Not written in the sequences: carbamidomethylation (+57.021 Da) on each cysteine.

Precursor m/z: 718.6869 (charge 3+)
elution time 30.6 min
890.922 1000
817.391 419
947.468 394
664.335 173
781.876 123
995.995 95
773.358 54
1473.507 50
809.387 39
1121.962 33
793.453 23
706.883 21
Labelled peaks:
| m/z | ion |
|---|---|
| 781.876 | y(13)^2 |
| 817.391 | y(14)^2 |
| 890.922 | y(15)^2 |
| 947.468 | y(16)^2 |
| 995.995 | y(17)^2 |
| 664.335 | y(17)^3 |
| 773.358 | y(13)-NH3^2 |
Putative peptide: YPIFAQQNYENPREATGR (0.90)
Elemental formula: C95H140N28O30; Monoisotopic mass: 2153.0290 Da; Matched intensity: 93%; Cleavages seen: 5 of 17; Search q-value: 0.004; Protein match: Cytochrome f (petA, P56771); Residues: 36-53; Species: Arabidopsis thaliana; Order not shown by the fragments: Q6-R18

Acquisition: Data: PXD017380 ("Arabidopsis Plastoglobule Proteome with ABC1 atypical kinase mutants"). The sample derives from Arabidopsis thaliana. Sample details: strain: Col-0; time: 2.5 weeks growth; medium: soil, 16 hour photoperiod. The enzyme used for digestion was trypsin. Mass spectrometer: Q Exactive.